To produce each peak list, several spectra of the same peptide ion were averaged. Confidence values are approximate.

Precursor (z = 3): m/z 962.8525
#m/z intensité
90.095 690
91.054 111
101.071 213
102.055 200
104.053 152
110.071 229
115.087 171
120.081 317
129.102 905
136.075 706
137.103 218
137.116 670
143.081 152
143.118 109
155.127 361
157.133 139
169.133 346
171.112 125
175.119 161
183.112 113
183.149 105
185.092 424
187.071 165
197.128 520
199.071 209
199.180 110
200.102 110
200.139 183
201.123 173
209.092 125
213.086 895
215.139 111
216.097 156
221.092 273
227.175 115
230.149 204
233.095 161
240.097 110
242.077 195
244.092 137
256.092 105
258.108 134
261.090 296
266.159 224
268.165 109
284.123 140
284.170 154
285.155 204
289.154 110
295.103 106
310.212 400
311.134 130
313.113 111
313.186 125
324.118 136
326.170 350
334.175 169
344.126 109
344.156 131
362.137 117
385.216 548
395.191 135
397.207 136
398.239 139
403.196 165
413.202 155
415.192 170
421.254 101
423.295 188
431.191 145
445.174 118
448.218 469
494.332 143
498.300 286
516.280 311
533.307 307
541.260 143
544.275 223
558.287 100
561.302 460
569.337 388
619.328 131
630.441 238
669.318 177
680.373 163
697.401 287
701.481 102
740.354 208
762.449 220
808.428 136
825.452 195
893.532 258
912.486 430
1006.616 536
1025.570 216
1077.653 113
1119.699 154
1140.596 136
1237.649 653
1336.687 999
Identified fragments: 155.13 = y1 +K[+8.0142] | 284.17 = y2 +E | 385.22 = y3 +T | 498.30 = y4 +L | 569.34 = y5 +A | 825.45 = y7 +QQ | 912.49 = y8 +S | 1025.57 = y9 +L | 1140.60 = y10 +D | 1237.65 = y11 +P | 619.33 = y11++ | 221.09 = b2 +YG | 334.18 = b3 +L | 448.22 = b4 +N | 561.30 = b5 +I | 893.53 = b8 +K[+8.0142]PV | 1006.62 = b9 +I | 1119.70 = b10 +L | 137.12 = y1-H2O | 266.16 = y2-H2O | 808.43 = y7-NH3 | 431.19 = b4-NH3 | 544.28 = b5-NH3 | 533.31 = a5 | 244.09 = ADG internal | 258.11 = AAD internal | 285.16 = GLN internal | 310.21 = PVI internal | 313.19 = QAL internal | 326.17 = PDL internal | 344.16 = SQQ internal | 398.24 = GLNI internal | 413.20 = PDLS internal | 415.19 = SQQA internal | 423.30 = PVIL internal | 494.33 = PVILA internal | 541.26 = PDLSQ internal | 669.32 = PDLSQQ internal | 101.07 = imm Q | 102.06 = imm E | 136.08 = imm Y
Sequences that fit: {"YGLNIK[+8.0142]PVILAADGSEPDLSQQALTEK[+8.0142]": 0.99}
Intensity explained: 47% | Source protein: Leucine--tRNA ligase (leuS, P07813) | Protein positions: 352-378 | Organism: Escherichia coli | Residues whose order the peaks leave open: Y1-G2, K6-V8, A11-E16

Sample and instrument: The sample material stems from Escherichia coli. Fragmentation by HCD.